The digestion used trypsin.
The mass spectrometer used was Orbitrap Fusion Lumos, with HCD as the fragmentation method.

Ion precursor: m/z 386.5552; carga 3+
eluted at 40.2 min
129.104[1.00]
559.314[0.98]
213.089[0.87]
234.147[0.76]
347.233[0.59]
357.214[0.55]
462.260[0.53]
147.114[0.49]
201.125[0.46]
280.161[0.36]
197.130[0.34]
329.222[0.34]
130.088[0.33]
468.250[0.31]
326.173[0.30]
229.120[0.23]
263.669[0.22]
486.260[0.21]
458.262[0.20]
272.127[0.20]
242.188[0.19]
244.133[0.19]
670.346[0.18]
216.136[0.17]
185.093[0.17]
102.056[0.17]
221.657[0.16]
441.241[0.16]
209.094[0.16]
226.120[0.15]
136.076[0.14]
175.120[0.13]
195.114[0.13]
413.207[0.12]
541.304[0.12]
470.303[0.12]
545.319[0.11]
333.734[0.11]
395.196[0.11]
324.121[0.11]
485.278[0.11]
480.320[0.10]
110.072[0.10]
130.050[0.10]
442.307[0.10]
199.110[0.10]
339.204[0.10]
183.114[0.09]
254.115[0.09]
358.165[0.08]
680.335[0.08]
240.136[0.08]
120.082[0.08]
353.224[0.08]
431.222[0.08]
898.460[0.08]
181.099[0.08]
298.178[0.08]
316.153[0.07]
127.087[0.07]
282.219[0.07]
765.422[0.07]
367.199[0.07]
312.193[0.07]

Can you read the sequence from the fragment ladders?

For precursor m/z 386.5552 and charge 3+: neutral mass 1156.644 Da.

y series, C-terminal residue first, counted from water plus a proton (19.018):
y1 147.114: +128.096 = K
y2 234.147: +87.033 = S
y3 347.233: +113.086 = L/I
y4 462.260: +115.027 = D
y5 559.314: +97.054 = P
Remaining mass between the last y ion and MH+: 598.34 = an open gap

Reading from the N-terminal end, the b series starts at a proton (1.007):
b2 242.188: +241.181 = a gap that may be K + L/I (this step gives no order)
b3 357.214: +115.026 = D
b4 470.303: +113.089 = L/I

b 470.303 plus y 559.314 differs from the neutral mass plus two protons by 129.04 = E

That gives {241.181}DLEPDLSK; these steps do not settle the rest. Leu and Ile weigh the same, so both are written L.

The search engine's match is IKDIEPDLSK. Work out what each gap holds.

- IK: calculated 241.179, observed 241.181
The whole peptide comes to 1156.634 Da, against 1156.644 measured.

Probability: 99%
Fragment assignments:
immonium E 102.06
y1-H2O+ 129.10
y1-NH3+ 130.09
y1+ 147.11
internal LS-H2O 183.11
internal PD-CO 185.09
internal LS 201.13
internal PD 213.09
y2-H2O+ 216.14
internal DI 229.12
y2+ 234.15
b2+ 242.19
internal KD 244.13
y5++ 280.16
internal DLS 316.15
internal PDL 326.17
a3+ 329.22
b3-H2O+ 339.20
y3+ 347.23
b3+ 357.21
internal DIE 358.17
internal PDLS 413.21
a4+ 442.31
y4+ 462.26
b4+ 470.30
internal KDIE 486.26
y5-H2O+ 541.30
y5+ 559.31
y6-H2O+ 670.35
y8-H2O+ 898.46